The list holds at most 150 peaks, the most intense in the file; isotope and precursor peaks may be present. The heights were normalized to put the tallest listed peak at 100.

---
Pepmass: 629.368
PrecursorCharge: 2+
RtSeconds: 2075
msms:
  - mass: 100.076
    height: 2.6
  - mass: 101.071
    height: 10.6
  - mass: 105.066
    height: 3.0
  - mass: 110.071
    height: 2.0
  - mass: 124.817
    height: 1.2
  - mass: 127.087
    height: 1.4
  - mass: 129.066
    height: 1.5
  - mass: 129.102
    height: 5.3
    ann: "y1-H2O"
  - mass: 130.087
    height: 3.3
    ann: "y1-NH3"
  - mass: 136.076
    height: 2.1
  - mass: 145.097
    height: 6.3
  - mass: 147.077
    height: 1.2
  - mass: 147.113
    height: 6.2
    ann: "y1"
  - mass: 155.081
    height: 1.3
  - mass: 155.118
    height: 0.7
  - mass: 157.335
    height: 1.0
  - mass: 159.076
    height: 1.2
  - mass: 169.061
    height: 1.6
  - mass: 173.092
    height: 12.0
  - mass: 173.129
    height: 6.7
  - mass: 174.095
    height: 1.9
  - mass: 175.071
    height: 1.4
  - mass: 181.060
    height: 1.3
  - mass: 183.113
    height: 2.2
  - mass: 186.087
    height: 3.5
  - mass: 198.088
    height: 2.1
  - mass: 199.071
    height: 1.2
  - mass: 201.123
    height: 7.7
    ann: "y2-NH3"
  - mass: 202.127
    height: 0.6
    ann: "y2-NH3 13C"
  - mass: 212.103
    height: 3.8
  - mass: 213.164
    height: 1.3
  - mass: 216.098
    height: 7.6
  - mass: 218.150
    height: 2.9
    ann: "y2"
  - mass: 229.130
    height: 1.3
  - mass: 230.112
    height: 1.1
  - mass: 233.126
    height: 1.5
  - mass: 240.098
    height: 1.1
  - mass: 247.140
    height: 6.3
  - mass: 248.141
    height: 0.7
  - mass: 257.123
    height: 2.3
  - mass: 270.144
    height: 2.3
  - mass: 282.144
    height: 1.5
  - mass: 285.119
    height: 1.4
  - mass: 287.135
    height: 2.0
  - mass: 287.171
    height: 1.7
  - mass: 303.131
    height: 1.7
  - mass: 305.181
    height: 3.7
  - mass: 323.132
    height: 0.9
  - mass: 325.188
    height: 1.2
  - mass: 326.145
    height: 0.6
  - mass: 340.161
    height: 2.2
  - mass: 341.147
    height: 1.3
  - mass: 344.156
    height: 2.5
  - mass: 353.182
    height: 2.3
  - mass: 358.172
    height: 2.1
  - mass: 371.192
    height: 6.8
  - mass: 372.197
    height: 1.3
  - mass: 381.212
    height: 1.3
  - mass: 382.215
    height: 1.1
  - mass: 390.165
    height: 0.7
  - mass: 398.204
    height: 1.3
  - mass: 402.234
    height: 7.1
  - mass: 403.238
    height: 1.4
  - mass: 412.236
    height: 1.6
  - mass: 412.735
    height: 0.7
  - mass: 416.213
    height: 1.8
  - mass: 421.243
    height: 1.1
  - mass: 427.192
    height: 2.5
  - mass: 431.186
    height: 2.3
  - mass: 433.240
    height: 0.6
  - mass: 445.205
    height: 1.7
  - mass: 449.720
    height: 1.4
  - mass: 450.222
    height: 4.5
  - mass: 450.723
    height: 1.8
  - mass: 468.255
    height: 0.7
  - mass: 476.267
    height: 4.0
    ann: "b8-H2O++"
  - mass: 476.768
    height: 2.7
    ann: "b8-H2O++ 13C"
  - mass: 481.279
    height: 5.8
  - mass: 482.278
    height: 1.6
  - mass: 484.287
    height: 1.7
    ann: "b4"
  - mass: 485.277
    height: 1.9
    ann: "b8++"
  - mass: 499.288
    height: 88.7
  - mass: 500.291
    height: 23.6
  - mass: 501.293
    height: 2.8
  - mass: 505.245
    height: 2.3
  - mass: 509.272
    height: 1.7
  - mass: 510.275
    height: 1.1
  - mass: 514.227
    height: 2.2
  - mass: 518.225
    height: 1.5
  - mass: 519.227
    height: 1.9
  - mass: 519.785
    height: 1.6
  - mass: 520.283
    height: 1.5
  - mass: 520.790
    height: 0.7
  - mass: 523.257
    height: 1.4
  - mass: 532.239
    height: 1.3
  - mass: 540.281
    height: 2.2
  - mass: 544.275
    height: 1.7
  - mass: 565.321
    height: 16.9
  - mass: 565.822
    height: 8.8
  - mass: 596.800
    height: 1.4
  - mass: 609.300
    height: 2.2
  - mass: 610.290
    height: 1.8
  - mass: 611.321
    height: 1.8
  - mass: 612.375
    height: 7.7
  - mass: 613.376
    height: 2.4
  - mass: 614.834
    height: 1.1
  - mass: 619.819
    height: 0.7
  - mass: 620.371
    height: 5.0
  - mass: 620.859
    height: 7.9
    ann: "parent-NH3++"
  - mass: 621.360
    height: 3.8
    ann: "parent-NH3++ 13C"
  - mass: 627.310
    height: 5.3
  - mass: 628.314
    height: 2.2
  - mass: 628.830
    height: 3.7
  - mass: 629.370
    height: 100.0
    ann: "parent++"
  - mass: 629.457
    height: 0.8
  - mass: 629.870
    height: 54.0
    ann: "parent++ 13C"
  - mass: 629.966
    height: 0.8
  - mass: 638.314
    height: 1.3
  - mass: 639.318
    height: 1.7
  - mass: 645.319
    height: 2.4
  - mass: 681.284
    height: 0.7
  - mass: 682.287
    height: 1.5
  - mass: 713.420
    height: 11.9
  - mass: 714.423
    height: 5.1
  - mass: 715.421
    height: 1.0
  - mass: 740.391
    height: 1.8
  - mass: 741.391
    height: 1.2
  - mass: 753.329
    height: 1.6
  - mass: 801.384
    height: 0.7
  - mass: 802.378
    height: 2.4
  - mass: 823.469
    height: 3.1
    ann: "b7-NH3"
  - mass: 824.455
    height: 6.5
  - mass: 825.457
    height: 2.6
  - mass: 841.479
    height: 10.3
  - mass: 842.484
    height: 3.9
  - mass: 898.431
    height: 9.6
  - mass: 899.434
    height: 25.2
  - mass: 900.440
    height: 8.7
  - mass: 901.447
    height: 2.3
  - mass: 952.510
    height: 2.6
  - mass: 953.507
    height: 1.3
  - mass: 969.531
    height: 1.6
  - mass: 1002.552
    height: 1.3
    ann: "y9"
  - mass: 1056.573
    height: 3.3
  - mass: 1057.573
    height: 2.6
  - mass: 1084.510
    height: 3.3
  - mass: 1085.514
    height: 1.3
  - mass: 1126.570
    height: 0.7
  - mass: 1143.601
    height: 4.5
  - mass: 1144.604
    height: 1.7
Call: VRLDRLSEAAK
Match confidence: probable
Other contenders: none found
Formula: C53H96N18O17; Monoisotopic mass: 1256.7201 Da; Protein match: Neurofilament heavy polypeptide (Nefh, P19246); Residues whose order the peaks leave open: V1-R2, L3-D4, R5-E8
Likely interfering peptide: ATGQPYEQYAK (2+, m/z 628.30): b2 173.092, b3 230.112, b4 358.172, y3 381.212, y4 509.272, y5 638.314, y7 898.431

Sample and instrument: Source species: Mus musculus. Experimental condition: strain: C57BL/10J; extract: SDS lysate, MED FASP LysC and trypsin digest. Digestion enzyme: trypsin. Fragmentation was carried out by HCD, with Q Exactive HF as the instrument.